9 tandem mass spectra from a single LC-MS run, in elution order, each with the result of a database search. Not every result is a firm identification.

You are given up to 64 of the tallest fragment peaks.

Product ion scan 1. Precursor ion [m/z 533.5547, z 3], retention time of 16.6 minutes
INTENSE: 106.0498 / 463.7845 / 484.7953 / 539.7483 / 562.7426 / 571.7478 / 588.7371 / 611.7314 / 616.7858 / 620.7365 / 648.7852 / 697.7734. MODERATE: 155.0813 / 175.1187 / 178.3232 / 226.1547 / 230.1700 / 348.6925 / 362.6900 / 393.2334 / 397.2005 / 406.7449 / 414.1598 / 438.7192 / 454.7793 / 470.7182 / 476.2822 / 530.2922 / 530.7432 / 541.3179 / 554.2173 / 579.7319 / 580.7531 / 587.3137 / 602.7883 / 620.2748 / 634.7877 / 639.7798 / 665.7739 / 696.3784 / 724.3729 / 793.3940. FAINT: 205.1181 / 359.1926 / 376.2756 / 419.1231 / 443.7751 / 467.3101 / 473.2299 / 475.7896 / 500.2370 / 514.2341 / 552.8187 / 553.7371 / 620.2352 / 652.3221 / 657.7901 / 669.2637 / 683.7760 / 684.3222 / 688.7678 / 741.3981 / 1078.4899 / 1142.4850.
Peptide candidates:
1. [+229.1629]-YHGHS[+79.9663]M[+15.9949]SDPGVS, very high, 99%
Peak identities: b8-H3PO4++ (571.7478), b8++ (620.7365), b10-H3PO4++ (648.7852), b10++ (697.7734), y1 (106.0498), b8-H2O++ (611.7314), b4 (724.3729), b5-H3PO4++ (397.2005), b6-H3PO4++ (470.7182), b3 (587.3137), cleaved tag (230.1700), b2 (530.2922), int(PG) (155.0813), b4++ (362.6900), b1 (393.2334), b5-H3PO4 (793.3940), b9-H3PO4++ (620.2748), a4 (696.3784), b7-H2O++ (554.2173), y2 (205.1181), b7-H3PO4++ (514.2341), b10-H2O++ (688.7678), b8-H3PO4 (1142.4850), y4 (359.1926), b9++ (669.2637)

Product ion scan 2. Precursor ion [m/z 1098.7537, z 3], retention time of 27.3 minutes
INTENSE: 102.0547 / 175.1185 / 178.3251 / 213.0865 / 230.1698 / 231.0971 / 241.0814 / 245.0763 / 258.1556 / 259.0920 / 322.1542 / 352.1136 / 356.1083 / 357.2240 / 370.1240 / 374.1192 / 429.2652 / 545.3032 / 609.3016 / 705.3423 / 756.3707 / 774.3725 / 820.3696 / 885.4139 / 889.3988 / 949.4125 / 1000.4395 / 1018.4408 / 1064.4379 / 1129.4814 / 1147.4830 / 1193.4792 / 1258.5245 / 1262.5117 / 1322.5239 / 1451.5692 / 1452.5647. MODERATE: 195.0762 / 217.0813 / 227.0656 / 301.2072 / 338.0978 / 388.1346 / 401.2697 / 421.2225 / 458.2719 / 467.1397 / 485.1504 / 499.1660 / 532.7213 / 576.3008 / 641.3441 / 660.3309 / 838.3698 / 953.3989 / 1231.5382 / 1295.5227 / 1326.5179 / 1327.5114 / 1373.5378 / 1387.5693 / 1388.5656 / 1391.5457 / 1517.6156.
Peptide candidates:
1. [+229.1629]-AQM[+15.9949]EDEDEEEEEEEDEEDN[+0.9840]MSTVMR, low, 55%
2. [+229.1629]-AQM[+15.9949]EDEDEEEEEEEDEEDNMSTVMR picked at isotope +1, very low, 35%
Peak identities (best match): b7 (1064.4379), b7-CH4SO (1000.4395), b8 (1193.4792), b2 (429.2652), b6 (949.4125), b5 (820.3696), immonium E (102.0547), b8-CH4SO (1129.4814), y1 (175.1185), b5-CH4SO (756.3707), b9 (1322.5239), int(EDE-H2O) (356.1083), b9-CH4SO (1258.5245), int(EEE-H2O) (370.1240), b4 (705.3423), b6-CH4SO (885.4139), b10 13C (1452.5647), cleaved tag (230.1698), int(EDE) (374.1192), b10 (1451.5692), b3 (576.3008), y11 (1327.5114), b1 (301.2072), int(EEE) (388.1346), b4-CH4SO (641.3441), a2 (401.2697), b10-CH4SO 13C (1388.5656), b10-CH4SO (1387.5693)

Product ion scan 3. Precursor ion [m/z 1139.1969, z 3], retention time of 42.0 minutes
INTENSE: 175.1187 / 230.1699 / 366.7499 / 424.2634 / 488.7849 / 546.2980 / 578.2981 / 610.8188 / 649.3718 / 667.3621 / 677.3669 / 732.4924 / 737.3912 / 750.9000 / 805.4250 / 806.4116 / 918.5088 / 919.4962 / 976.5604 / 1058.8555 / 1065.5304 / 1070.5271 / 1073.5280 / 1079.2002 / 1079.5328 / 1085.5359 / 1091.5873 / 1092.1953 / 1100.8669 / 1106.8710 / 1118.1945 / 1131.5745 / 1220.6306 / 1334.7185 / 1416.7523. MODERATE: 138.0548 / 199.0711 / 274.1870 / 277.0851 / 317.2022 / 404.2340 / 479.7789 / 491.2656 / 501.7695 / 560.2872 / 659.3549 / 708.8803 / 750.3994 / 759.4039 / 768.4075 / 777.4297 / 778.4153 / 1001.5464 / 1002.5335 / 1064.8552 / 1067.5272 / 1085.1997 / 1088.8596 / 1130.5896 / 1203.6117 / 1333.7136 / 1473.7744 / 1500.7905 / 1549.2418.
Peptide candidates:
1. [+229.1629]-SSSSVQLM[+15.9949]ESSESTNTT[+79.9663]IEDEDTK[+229.1629]VR picked at isotope +1, moderate, 65%
2. [+229.1629]-SSSSVQLM[+15.9949]ES[+79.9663]SESTNTTIEDEDTK[+229.1629]VR picked at isotope +1, very low, 10%
3. [+229.1629]-SSSSVQLM[+15.9949]ESS[+79.9663]ESTNTTIEDEDTK[+229.1629]VR picked at isotope +1, very low, 5%
4. [+229.1629]-SSSSVQLM[+15.9949]ESSES[+79.9663]TNTTIEDEDTK[+229.1629]VR picked at isotope +1, very low, 5%
Peak identities (best match): b6 (805.4250), y4++ (366.7499), b5 (677.3669), y4 (732.4924), cleaved tag (230.1699), b4 (578.2981), y6++ (488.7849), y1 (175.1187), b7 (918.5088), y8 (1220.6306), y9++ (667.3621), y10-H3PO4 (1416.7523), y6 (976.5604), y7 (1091.5873), y8++ (610.8188), y5++ (424.2634), a5 (649.3718), y7++ (546.2980), y9 13C (1334.7185), y9 (1333.7136), b3 (491.2656), y11-H3PO4++ (759.4039), y6-H2O++ (479.7789), y8-NH3 (1203.6117), b1 (317.2022), y10-H3PO4++ (708.8803), b9-CH4SO (1130.5896), b5-H2O (659.3549), a6 (777.4297), int(M[+15.9949]E) (277.0851), b2 (404.2340), b4-H2O (560.2872), b8-CH4SO (1001.5464), y2 (274.1870)

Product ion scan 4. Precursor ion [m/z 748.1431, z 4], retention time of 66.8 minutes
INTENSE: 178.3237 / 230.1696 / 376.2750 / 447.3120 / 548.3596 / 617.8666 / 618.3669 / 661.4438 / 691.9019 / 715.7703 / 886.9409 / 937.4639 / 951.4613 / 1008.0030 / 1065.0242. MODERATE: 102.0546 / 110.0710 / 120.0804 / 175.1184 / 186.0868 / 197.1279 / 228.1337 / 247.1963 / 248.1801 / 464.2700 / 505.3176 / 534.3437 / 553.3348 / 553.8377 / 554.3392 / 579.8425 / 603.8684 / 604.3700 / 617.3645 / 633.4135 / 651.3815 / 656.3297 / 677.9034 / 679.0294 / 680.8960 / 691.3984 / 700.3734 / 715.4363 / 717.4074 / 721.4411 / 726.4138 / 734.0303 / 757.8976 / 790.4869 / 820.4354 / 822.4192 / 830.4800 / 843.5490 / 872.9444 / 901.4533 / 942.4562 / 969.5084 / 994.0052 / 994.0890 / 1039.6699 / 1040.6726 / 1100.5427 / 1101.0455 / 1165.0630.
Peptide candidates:
1. [+229.1629]-IK[+100.0160]ELTERAEDEEEINAELTAK[+229.1629], low, 50%
Peak identities: b13++ (951.4613), y3 (548.3596), y1 (376.2750), cleaved tag (230.1696), y2 (447.3120), b12++ (886.9409), y4 (661.4438), b15++ (1065.0242), b14++ (1008.0030), b11++ (822.4192), b10++ (757.8976), b16++ 13C (1101.0455), b17++ (1165.0630), immonium E (102.0546), b16+++ (734.0303), b2-NH3 (554.3392), b16++ (1100.5427), y5 (790.4869), b13-H2O++ (942.4562), int(IN) (228.1337), int(NA) (186.0868)

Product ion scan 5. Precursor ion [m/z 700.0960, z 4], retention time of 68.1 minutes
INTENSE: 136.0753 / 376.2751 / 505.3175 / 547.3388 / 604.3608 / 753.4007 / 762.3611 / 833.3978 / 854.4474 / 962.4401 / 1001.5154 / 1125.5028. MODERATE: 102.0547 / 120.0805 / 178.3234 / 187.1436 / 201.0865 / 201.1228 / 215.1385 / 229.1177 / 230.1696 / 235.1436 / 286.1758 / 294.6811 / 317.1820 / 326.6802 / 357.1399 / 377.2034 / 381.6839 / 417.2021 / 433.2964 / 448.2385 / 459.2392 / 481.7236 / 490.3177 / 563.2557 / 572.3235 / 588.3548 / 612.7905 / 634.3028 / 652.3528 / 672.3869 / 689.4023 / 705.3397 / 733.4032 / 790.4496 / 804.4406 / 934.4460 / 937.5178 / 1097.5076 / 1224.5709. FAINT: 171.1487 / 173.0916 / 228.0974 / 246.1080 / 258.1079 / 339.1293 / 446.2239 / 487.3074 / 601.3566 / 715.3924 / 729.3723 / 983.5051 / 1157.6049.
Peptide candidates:
1. [+229.1629]-W[+31.9898]GEAGAEYVVESTGVFTTM[+15.9949]EK[+229.1629], high, 90%
Peak identities: b7 (962.4401), immonium Y (136.0753), b8 (1125.5028), y1 (376.2751), b6 (833.3978), y2 (505.3175), b5 (762.3611), y5 (854.4474), y6 (1001.5154), y4 (753.4007), cleaved tag (230.1696), y6-CH4SO (937.5178), y3 (652.3528), b9 (1224.5709), y5-CH4SO (790.4496), b3 (634.3028), immonium F (120.0805), b1 (448.2385), y3-CH4SO (588.3548), y4-CH4SO (689.4023), immonium E (102.0547), b4 (705.3397), int(EA) (201.0865), int(VE) (229.1177), y3++ (326.6802), y4++ (377.2034), a7 (934.4460), int(VE-CO) (201.1228), y3-CH4SO++ (294.6811), a8 (1097.5076), y8 (1157.6049), y2-H2O (487.3074), y6-H2O (983.5051), int(STG) (246.1080), int(STG-H2O) (228.0974), int(EA-CO) (173.0916), int(GEA) (258.1079)

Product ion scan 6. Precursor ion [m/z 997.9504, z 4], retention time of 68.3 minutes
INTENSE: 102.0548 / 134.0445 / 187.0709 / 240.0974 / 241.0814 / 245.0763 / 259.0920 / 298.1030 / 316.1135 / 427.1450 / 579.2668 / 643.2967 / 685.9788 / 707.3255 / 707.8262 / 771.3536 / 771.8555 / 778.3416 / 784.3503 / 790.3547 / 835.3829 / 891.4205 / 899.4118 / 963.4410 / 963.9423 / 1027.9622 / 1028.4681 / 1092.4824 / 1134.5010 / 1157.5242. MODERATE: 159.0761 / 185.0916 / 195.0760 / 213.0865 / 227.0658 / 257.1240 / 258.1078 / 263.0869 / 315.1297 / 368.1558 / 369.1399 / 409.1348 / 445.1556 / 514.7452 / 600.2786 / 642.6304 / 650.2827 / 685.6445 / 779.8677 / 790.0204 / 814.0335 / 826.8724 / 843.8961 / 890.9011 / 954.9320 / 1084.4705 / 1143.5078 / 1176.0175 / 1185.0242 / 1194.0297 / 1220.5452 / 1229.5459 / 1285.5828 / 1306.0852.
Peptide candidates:
1. [+229.1629]-AAC[+45.9877]EQLHQ[+0.9840]QQQQQQEETTAATLLLQGEEEGEED, high, 85%
Peak identities: y2-H2O (245.0763), b12++ (835.3829), b15++ 13C (1028.4681), b13++ (899.4118), b11++ 13C (771.8555), b11++ (771.3536), b14++ 13C (963.9423), b10++ 13C (707.8262), b10++ (707.3255), int(EE-H2O) (241.0814), int(GE) (187.0709), b6 (891.4205), b14++ (963.4410), b9++ (643.2967), b5 (778.3416), b16++ (1092.4824), int(GEE) (316.1135), int(GEE-H2O) (298.1030), y1 (134.0445), int(EE) (259.0920), b15++ (1027.9622), immonium E (102.0548), b8++ (579.2668), b8 (1157.5242), int(EQ-H2O) (240.0974), b17-NH3++ (1134.5010), y2 (263.0869), b13-NH3++ (890.9011), int(QQ) (257.1240), b19-NH3++ (1220.5452), int(GE-CO) (159.0761), b18-NH3++ (1185.0242), b21-H2O++ (1306.0852), b7++ (514.7452), b12-NH3++ (826.8724), int(QGE) (315.1297), b9 (1285.5828), int(EQ) (258.1078), b14-NH3++ (954.9320), int(GEEE) (445.1556), b4 (650.2827)

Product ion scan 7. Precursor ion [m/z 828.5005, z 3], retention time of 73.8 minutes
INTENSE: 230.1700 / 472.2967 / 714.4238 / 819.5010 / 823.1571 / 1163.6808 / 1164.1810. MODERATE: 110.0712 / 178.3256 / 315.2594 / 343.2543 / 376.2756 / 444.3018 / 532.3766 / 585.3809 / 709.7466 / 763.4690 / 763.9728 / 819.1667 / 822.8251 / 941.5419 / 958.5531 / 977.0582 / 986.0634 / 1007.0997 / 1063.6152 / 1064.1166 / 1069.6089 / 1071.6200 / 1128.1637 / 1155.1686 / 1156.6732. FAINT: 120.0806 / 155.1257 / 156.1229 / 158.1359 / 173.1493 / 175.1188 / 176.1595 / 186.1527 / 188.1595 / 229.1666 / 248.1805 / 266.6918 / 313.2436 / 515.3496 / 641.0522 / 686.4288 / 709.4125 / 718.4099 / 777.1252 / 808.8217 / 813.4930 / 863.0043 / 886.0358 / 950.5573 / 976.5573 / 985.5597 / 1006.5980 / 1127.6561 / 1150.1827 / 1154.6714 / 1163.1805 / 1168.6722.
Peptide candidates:
1. [+229.1629]-IQLELN[-17.0265]QVK[+229.1629]SEIDRK[+229.1629], very low, 35%
2. [+229.1629]-IQLELNQ[-17.0265]VK[+229.1629]SEIDRK[+229.1629], very low, 35%
Peak identities (best match): cleaved tag (230.1700), y1 (376.2756), a1 (315.2594), b1 (343.2543), y2 (532.3766), precursor-NH3+++ (822.8251), y6-H2O (958.5531), y12-H2O++ (941.5419), y13++ (1007.0997), y12++ (950.5573), y2++ (266.6918), y11++ (886.0358), y6 (976.5573), y2-NH3 (515.3496)

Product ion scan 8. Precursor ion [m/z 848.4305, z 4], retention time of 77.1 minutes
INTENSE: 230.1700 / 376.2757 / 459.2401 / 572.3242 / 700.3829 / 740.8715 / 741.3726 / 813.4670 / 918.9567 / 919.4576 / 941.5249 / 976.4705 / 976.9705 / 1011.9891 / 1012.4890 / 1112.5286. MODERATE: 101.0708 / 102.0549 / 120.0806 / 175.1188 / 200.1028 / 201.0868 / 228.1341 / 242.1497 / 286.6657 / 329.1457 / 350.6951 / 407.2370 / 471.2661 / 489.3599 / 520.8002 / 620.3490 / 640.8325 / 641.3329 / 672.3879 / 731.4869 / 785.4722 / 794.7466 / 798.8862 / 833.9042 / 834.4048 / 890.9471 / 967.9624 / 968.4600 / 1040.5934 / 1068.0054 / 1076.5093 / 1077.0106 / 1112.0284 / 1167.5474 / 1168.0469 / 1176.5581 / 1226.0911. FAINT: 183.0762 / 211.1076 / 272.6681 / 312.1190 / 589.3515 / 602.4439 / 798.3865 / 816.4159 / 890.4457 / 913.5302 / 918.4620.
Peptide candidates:
1. [+229.1629]-NDLQLQVQAEADGLADAEERC[+45.9877]DQ[+0.9840]LIK[+229.1629], very high, 99%
Peak identities: b4 (700.3829), y14++ 13C (919.4576), b6 (941.5249), y15++ 13C (976.9705), y14++ (918.9567), y16++ 13C (1012.4890), b5 (813.4670), y1 (376.2757), b2 (459.2401), cleaved tag (230.1700), b3 (572.3242), y10++ 13C (741.3726), y18++ 13C (1112.5286), y15++ (976.4705), y16++ (1011.9891), y10++ (740.8715), y17++ 13C (1077.0106), b7 (1040.5934), int(LQ) (242.1497), y12++ 13C (834.4048), y19-NH3++ 13C (1168.0469), int(QV) (228.1341), y17++ (1076.5093), y18++ (1112.0284), immonium Q (101.0708), y2 (489.3599), y12++ (833.9042), y4 (731.4869), y13++ 13C (890.9471), y15-NH3++ 13C (968.4600), int(AE) (201.0868), y11++ 13C (798.8862), y17-NH3++ (1068.0054), y19-NH3++ (1167.5474), y8++ 13C (641.3329), y8++ (640.8325), int(QAE) (329.1457), int(QA) (200.1028), a5 (785.4722), a4 (672.3879), y15-NH3++ (967.9624), immonium E (102.0549), y11++ (798.3865), y13++ (890.4457), a6 (913.5302), int(AE-H2O) (183.0762), y3 (602.4439)

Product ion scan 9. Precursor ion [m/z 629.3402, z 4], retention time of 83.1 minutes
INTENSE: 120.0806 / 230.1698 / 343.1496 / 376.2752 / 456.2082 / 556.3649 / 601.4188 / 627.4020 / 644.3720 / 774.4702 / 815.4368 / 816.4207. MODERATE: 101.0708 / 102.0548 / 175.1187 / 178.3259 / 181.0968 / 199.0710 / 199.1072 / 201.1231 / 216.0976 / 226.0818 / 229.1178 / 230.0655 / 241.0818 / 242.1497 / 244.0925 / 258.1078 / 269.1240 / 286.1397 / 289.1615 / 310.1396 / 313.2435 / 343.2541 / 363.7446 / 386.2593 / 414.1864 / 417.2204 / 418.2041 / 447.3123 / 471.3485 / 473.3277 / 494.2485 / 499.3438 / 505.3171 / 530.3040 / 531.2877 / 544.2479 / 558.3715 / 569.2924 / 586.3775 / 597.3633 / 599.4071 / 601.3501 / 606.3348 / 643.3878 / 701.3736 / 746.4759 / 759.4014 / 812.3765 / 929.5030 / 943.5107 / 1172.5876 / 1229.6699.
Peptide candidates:
1. [+229.1629]-VGIGAFPTEQINEIGDLLQ[+0.9840]NR, high, 85%
2. [+229.1629]-VGIGAFPTEQINEIGDLLQN[+0.9840]R, very low, 10%
Peak identities (best match): b5 (627.4020), b6 (774.4702), immonium F (120.0806), cleaved tag (230.1698), y7 (816.4207), b4 (556.3649), y5 (644.3720), int(PTEQ) (456.2082), a5 (599.4071), y4 (531.2877), y1 (175.1187), y10 (1172.5876), immonium E (102.0548), y8 (929.5030), y3 (418.2041), a6 (746.4759), b2 (386.2593), y6 (759.4014), b3 (499.3438), int(NE) (244.0925), int(NE-H2O) (226.0818), int(NE-CO) (216.0976), immonium Q (101.0708), int(EQ) (258.1078), int(PT) (199.1072), int(DL-CO) (201.1231), int(PT-H2O) (181.0968), int(IGD) (286.1397), a3 (471.3485), int(PTEQI) (569.2924), b10 (1229.6699), y2 (289.1615), int(QI) (242.1497), int(DL) (229.1178)

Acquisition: The analysed material came from Mus musculus. Proteolysis was carried out with trypsin. The experiment used Orbitrap Fusion Lumos as its mass spectrometer.